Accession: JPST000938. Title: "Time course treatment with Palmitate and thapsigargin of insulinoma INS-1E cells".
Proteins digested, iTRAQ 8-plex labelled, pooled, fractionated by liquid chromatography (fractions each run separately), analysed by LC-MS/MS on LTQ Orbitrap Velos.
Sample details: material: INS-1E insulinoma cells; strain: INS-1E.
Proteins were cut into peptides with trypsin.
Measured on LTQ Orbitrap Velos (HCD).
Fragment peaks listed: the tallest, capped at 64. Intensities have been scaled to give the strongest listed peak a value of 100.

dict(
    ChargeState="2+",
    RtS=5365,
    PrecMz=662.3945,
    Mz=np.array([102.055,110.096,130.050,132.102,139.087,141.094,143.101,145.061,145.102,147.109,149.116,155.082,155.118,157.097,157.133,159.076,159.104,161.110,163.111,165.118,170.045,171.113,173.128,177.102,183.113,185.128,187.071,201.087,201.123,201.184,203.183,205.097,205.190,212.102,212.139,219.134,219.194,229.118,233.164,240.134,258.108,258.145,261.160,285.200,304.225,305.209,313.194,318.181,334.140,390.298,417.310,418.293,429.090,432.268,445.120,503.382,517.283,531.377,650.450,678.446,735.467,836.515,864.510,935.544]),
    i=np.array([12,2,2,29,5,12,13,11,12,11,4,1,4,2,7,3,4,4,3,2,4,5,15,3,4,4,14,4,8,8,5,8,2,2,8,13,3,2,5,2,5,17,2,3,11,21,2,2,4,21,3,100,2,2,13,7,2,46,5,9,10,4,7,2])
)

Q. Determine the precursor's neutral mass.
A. M = (m/z − 1.00728) × 2 = 1322.774 Da.

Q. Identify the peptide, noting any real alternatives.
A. [iTRAQ8plex]-ILFGEALGSL
Confidence: 99%

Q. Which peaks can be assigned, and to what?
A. 102.055 [immonium E] | 132.102 [y1] | 145.061 [int GS] | 157.133 [int AL-CO] | 159.076 [int GE-CO] | 171.113 [int LG] | 177.102 [int FG-CO] | 185.128 [int AL] | 187.071 [int GE] | 201.087 [int EA] | 201.123 [y2-H2O] | 205.097 [int FG] | 219.134 [y2] | 233.164 [int LF-CO] | 258.108 [int GEA] | 258.145 [y3-H2O] | 261.160 [int LF] | 305.209 [tag ion] | 318.181 [int LFG] | 334.140 [int FGE] | 390.298 [a1] | 418.293 [b1] | 503.382 [a2] | 531.377 [b2] | 650.450 [a3] | 678.446 [b3] | 735.467 [b4] | 836.515 [a5] | 864.510 [b5] | 935.544 [b6]

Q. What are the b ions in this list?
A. b1, b2, b3, b4, b5 and b6.

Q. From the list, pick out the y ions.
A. y1 and y2.